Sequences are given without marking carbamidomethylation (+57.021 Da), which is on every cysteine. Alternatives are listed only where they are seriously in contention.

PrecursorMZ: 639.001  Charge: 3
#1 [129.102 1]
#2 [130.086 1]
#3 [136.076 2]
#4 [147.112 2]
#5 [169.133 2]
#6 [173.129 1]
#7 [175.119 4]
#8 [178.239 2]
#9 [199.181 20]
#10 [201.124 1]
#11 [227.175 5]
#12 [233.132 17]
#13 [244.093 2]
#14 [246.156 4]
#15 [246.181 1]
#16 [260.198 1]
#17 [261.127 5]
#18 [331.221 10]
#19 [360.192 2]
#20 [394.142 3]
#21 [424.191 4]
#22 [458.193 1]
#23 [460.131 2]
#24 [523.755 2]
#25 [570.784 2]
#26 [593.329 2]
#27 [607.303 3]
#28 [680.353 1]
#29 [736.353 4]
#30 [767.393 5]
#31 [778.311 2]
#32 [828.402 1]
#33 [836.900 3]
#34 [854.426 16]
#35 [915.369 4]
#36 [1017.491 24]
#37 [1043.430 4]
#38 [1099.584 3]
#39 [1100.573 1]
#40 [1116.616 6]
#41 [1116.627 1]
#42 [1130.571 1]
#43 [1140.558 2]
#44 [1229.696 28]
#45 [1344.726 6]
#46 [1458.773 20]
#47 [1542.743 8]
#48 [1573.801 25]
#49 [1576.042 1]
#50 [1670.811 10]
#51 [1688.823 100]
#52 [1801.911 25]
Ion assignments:
ion	m/z
y1	175.119
y2	331.221
y10	1116.616
y11	1229.696
y12	1344.726
y13	1458.773
y14	1573.801
y15	1688.823
y16	1801.911
b2	227.175
y10-NH3	1099.584
y15-H2O	1670.811
a2	199.181
int DDND	460.131
ID: IIDDNDIGTTNILADRR
Match probability: 99%
Chemical formula: C79H135N25O30; Monoisotopic mass: 1913.9807 Da; Share of listed intensity explained: 65%; Bond coverage: 9 of 16; Taxon: Trichoplusia ni; Precursor neutral mass: 1913.981 Da

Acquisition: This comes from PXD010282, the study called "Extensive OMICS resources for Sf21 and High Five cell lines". Species in the dataset: Spodoptera frugiperda and Trichoplusia ni. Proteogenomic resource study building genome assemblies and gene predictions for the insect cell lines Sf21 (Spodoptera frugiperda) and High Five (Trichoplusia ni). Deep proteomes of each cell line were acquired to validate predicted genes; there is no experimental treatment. Sample conditions: strain: High Five; material: cells; extract: tryptic peptides, high pH reversed-phase prefractionated; method: MaxQuant Andromeda peak list, HCD FTMS. enzyme=trypsin. These are deconvoluted peaks, so an ion of higher charge, the precursor included, can appear at its 1+ m/z.